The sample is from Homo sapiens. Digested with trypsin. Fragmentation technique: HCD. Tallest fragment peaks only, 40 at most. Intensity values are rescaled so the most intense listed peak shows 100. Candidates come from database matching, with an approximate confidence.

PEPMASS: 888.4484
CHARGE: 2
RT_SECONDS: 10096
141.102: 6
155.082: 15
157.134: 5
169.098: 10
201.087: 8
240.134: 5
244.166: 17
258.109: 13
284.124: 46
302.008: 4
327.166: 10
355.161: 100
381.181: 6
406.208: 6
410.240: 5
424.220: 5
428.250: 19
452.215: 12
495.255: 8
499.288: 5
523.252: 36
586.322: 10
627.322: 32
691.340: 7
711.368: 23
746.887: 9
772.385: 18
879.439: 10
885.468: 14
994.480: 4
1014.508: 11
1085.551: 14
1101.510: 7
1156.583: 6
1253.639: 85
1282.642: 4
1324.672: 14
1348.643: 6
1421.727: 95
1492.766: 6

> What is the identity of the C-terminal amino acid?
Lysine, symbol K.

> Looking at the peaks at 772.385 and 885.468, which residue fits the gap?
Spacing 113.083 -> leucine or isoleucine (L/I), residue mass 113.084.

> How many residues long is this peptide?
Residues: 19.

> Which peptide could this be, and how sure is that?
{"PGEAPAPAAELGESAPSPK": "very strong, 99%"}

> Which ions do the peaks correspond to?
355.161,b4
1421.727,y15
1253.639,y13
284.124,b3
523.252,b6
627.322,y13^2+
711.368,y15^2+
428.250,y4
772.385,y8
244.166,y2
155.082,b2
885.468,y9
1324.672,y14
1085.551,y11
258.109,int GEA
452.215,b5
1014.508,y10
879.439,prec-H2O^2+
169.098,int AP
327.166,a4
586.322,y6
746.887,y16^2+
201.087,int EA
495.255,a6
691.340,b8
1492.766,y16
1348.643,b15
1156.583,y12
141.102,int AP-CO
410.240,y4-H2O
499.288,y5
424.220,a5
240.134,int APA

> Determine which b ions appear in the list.
b2, b3, b4, b5, b6, b8 and b15.

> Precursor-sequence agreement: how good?
The calculated m/z is 888.4441, so the error is +4.8 ppm.

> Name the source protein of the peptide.
Myosin-binding protein C, cardiac-type (MYBPC3, Q14896), residues 117 to 135.

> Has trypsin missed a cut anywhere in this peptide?
Missed cleavages: none.